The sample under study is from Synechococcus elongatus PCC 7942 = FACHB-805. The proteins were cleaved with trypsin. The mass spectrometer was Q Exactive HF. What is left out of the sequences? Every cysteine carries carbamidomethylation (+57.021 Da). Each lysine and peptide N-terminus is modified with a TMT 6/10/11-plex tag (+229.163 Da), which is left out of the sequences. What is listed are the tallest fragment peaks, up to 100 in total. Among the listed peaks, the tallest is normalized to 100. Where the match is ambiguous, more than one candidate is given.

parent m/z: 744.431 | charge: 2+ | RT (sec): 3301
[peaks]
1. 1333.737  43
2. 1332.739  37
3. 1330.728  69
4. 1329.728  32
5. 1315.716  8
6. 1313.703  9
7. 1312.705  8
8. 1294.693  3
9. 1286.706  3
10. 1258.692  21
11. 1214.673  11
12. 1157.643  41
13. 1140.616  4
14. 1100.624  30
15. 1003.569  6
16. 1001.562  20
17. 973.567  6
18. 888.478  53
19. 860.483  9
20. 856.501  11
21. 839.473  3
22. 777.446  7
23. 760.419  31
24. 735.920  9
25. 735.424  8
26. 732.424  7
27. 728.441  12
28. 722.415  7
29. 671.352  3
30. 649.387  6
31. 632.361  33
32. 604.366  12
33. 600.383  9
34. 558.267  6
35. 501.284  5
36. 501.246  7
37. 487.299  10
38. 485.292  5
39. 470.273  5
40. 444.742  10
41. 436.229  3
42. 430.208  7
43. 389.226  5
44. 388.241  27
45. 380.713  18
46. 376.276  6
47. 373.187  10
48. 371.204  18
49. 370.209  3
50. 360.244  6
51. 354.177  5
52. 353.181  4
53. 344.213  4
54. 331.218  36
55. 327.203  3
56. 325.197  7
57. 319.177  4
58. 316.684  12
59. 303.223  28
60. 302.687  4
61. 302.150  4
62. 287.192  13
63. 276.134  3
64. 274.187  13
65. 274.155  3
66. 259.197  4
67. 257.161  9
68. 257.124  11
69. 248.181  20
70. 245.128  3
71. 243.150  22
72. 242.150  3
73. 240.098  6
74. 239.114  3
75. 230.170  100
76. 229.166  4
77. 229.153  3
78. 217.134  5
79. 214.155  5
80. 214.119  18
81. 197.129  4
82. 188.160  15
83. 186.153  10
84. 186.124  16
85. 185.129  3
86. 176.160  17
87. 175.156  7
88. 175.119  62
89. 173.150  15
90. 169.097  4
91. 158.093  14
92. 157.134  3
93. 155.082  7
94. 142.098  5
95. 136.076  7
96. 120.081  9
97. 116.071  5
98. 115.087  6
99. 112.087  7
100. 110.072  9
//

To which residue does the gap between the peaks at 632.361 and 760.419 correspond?
The gap is 128.058, which matches glutamine (Q), residue mass 128.059.

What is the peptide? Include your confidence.
TGPFQQIVNVR
Est. probability: 0.99

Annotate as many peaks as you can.
175.119  y1
274.187  y2
487.299  y4
600.383  y5
728.441  y6
856.501  y7
1003.569  y8
1157.643  y10
331.218  b1
388.241  b2
485.292  b3
632.361  b4
760.419  b5
888.478  b6
1001.562  b7
1100.624  b8
1214.673  b9
158.093  y1-17
257.161  y2-17
371.204  y3-17
470.273  y4-17
839.473  y7-17
1140.616  y10-17
303.223  a1
360.244  a2
604.366  a4
732.424  a5
860.483  a6
973.567  a7
735.424  precursor-18(2+)
735.920  precursor-17(2+)
155.082  GP internal
186.124  VN-28 internal
214.119  VN internal
214.155  QI-28 internal
217.134  PF-28 internal
242.150  QI internal
245.128  PF internal
257.124  QQ internal
276.134  FQ internal
302.150  GPF internal
327.203  IVN internal
370.209  QQI internal
373.187  PFQ internal
430.208  GPFQ internal
501.246  PFQQ internal
112.087  imm. R-17
120.081  imm. F
230.170  intact tag

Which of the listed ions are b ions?
b1, b2, b3, b4, b5, b6, b7, b8 and b9.